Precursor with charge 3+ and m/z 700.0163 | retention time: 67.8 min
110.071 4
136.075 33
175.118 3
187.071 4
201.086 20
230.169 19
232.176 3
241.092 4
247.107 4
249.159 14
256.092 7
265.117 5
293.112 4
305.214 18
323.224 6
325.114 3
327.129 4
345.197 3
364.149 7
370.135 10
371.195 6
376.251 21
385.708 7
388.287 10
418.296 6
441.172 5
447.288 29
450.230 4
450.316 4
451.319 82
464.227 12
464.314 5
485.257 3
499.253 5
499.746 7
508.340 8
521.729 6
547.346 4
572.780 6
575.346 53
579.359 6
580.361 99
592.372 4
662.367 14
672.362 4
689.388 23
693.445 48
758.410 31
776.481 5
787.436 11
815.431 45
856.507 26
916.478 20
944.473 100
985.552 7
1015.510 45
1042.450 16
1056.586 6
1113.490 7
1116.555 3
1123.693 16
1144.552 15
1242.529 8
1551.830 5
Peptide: (+304.21)-AAQNS(+79.97)GEAEYIEK(+304.21)
Confidence: 0.99
Not ruled out: none found
Elemental formula: C75[13C]14H143N18[15N]4O33P
Mass error: -0.3 ppm
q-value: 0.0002
Organism: Mus musculus
Neutral mass: 2097.027 Da
Fragment ions: immonium Y = 136.08, internal GE = 187.07, internal EA = 201.09, internal EY-CO = 265.12, internal EY = 293.11, cleaved tag = 305.21, internal AEY = 364.15, b1 = 376.25, b2 = 447.29, y1 = 451.32, a3 = 547.35, b3 = 575.35, y2 = 580.36, b4-NH3 = 672.36, b4 = 689.39, y3 = 693.45, b5-H3PO4 = 758.41, b6-H3PO4 = 815.43, y4 = 856.51, b7-H3PO4 = 944.47, y5 = 985.55, b8-H3PO4 = 1015.51, b7 = 1042.45, y6 = 1056.59, b8 = 1113.49, b9-H3PO4 = 1144.55, b9 = 1242.53

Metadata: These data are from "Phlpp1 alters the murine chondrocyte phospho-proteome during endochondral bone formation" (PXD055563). The sample was prepared from Mus musculus. Experimental condition: material: chondrocytes; extract: phosphopeptide enriched (Fe-NTA); fraction: 11. enzyme=trypsin. MS instrument: Orbitrap Fusion Lumos.